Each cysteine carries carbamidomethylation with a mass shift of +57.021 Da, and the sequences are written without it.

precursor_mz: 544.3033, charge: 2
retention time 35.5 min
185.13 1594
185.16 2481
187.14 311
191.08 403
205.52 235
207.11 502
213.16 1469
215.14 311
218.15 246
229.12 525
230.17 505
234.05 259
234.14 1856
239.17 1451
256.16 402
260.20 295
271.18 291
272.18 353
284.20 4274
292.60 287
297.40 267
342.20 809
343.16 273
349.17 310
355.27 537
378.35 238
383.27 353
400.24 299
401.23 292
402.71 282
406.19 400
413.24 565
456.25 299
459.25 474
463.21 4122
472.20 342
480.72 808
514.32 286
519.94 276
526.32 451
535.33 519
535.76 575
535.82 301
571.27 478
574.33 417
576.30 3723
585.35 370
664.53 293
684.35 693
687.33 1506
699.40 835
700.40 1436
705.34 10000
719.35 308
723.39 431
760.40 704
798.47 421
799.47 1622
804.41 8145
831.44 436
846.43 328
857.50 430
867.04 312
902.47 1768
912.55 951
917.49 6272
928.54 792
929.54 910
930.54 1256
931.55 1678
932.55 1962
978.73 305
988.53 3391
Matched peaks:
234.14 → y2
349.17 → y3
406.19 → y4
463.21 → y5
576.30 → y6
705.34 → y7
804.41 → y8
402.71 → y8(2+)
917.49 → y9
459.25 → y9(2+)
988.53 → y10
284.20 → b3
383.27 → b4
687.33 → y7-H2O
355.27 → a4
185.13 → int(AL)
185.16 → int(LV-CO)
213.16 → int(LV)
229.12 → int(VE)
342.20 → int(LVE)
343.16 → int(LGGD)
413.24 → int(ALVE)
Interpretation: VALVELGGDSK (confident)
Mods: none
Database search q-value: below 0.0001
Protein: Phosphotransferase (CTHT_0041180, G0SA67)
Position in protein: 129-139
Protein's organism: Chaetomium thermophilum

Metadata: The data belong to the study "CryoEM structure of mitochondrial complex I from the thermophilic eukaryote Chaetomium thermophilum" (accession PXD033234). Sample source (organism): Thermochaetoides thermophila. enzyme=trypsin. Instrument: Orbitrap Fusion Lumos, HCD.